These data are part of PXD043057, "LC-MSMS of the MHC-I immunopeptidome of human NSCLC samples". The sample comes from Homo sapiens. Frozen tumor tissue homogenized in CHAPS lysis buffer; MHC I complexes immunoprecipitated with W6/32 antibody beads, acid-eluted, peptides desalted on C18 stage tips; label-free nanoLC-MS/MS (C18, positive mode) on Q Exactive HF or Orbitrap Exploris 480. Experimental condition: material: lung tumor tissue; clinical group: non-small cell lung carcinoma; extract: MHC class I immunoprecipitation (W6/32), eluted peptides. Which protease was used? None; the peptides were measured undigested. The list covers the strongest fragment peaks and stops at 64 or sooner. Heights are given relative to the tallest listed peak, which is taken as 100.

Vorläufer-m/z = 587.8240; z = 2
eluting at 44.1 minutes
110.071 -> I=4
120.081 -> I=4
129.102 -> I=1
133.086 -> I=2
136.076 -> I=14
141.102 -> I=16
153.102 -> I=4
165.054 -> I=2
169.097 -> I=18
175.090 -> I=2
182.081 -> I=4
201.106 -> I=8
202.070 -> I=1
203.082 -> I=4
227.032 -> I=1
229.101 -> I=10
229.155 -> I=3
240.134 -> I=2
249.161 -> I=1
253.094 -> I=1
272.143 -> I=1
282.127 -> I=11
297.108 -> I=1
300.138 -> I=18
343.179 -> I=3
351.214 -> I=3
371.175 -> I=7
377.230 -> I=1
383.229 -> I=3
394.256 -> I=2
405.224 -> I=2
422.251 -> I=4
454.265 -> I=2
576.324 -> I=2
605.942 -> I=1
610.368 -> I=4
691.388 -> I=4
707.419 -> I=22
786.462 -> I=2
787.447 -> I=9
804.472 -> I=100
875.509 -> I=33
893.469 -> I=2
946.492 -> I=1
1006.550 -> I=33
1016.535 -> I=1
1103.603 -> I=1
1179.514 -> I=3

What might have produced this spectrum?
APMAPPRAPGPL (99%)

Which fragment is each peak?
a2+: 141.102
b2+: 169.097
PM-CO internal: 201.106
PM internal: 229.101
y2+: 229.155
a3+: 272.143
b3-H2O+: 282.127
b3+: 300.138
a4+: 343.179
PPR internal: 351.214
b4+: 371.175
y4+: 383.229
APPR internal: 422.251
y5+: 454.265
PPRAPG internal: 576.324
y6+: 610.368
y7+: 707.419
y8-NH3+: 787.447
y8+: 804.472
y9+: 875.509
b10+: 946.492
y10+: 1006.550
y11+: 1103.603

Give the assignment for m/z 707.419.
The peak at m/z 707.419 is the ion y7+, which here means the last 7 residues (PRAPGPL), charge 1+.

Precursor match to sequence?
Calculated m/z: 587.8237; error: +0.5 ppm.

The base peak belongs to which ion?
m/z 804.472 represents y8+, namely the last 8 residues (PPRAPGPL), charge 1+.